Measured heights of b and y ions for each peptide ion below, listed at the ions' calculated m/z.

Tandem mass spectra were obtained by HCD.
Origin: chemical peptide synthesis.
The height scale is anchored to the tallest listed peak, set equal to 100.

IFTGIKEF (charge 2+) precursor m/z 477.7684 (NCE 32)
166.086	44	y1
261.160	59	b2
347.692	5	y6++
419.229	10	b4
423.224	86	y3
536.308	13	y4
593.329	29	y5
694.377	100	y6
841.445	42	y7

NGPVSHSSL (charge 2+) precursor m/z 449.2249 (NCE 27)
132.102	17	y1
172.072	23	b2
219.134	8	y2
269.124	6	b3
306.166	3	y3
363.693	100	y7++
392.203	30	y8++
443.225	10	y4
530.257	52	y5
592.284	1	b6
629.325	29	y6
679.316	1	b7
726.378	44	y7
766.348	3	b8
783.400	14	y8

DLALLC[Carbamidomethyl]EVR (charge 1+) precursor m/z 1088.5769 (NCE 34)
175.119	100	y1
229.118	17	b2
274.187	53	y2
300.155	65	b3
403.230	7	y3
413.239	41	b4
526.324	11	b5
686.354	8	b6
973.550	16	y8

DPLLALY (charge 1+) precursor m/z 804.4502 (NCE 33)
182.081	1	y1
213.087	15	b2
295.165	9	y2
326.171	100	b3
439.255	56	b4
510.292	91	b5
623.376	18	b6

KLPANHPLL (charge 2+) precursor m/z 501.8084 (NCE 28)
132.102	2	y1
242.186	17	b2
245.186	2	y2
331.193	2	b6++
342.239	13	y3
379.719	1	b7++
381.219	22	y7++
436.261	10	b8++
437.761	2	y8++
479.298	3	y4
593.341	2	y5
661.378	14	b6
664.378	3	y6
761.430	100	y7
874.515	10	y8

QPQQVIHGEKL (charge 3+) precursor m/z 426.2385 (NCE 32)
132.102	37	y1
226.119	9	b2
260.197	30	y2
292.164	49	y5++
348.706	20	y6++
354.177	12	b3
389.239	7	y3
398.240	17	y7++
444.738	3	b8++
446.261	51	y4
462.269	7	y8++
526.298	3	y9++
573.307	64	b10++
574.825	3	y10++
583.320	100	y5
696.404	23	y6
795.472	8	y7
923.531	3	y8